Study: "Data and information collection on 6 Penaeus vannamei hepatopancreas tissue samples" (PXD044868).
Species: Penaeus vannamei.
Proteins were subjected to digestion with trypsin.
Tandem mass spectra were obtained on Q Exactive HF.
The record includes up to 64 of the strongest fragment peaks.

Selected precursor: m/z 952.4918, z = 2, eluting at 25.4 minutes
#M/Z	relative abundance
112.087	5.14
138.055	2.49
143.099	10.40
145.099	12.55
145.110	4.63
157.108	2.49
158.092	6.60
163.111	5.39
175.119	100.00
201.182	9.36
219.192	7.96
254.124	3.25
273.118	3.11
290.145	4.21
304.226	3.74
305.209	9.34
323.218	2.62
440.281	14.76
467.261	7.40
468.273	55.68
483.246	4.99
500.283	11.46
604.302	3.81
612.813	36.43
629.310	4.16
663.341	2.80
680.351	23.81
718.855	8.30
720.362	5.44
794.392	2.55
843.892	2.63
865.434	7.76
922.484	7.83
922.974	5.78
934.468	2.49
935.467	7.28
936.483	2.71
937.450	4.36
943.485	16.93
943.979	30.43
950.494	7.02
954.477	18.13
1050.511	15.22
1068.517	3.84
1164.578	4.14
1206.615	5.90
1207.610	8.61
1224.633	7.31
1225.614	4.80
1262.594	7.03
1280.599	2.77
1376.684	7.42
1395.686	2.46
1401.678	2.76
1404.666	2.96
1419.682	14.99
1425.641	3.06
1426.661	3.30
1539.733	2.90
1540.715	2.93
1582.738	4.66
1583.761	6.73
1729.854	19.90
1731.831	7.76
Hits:
- (+304.21)-YPDNRPHGYPLDR (prob. 99%)
Precursor mass error: +2.5 ppm
Neutral mass: 1902.969 Da
What each peak is:
m/z 175.12: y1 +R
m/z 290.15: y2 +D
m/z 500.28: y4 +PL
m/z 663.34: y5 +Y
m/z 720.36: y6 +G
m/z 954.48: y8 +PH
m/z 1224.63: y10 +NR
m/z 612.81: y10++
m/z 718.86: y12++ +PD
m/z 468.27: b1 +(+304.21)-Y
m/z 680.35: b3 +PD
m/z 794.39: b4 +N
m/z 950.49: b5 +R
m/z 1729.85: b12
m/z 865.43: b12++
m/z 157.11: y1-H2O
m/z 158.09: y1-NH3
m/z 273.12: y2-NH3
m/z 936.48: y8-H2O
m/z 937.45: y8-NH3
m/z 1206.62: y10-H2O
m/z 1207.61: y10-NH3
m/z 604.30: y10-NH3++
m/z 1419.68: y12-NH3
m/z 440.28: a1
m/z 943.49: p-H2O++
m/z 943.98: p-NH3++
m/z 112.09: imm. R-NH3
m/z 305.21: tag ion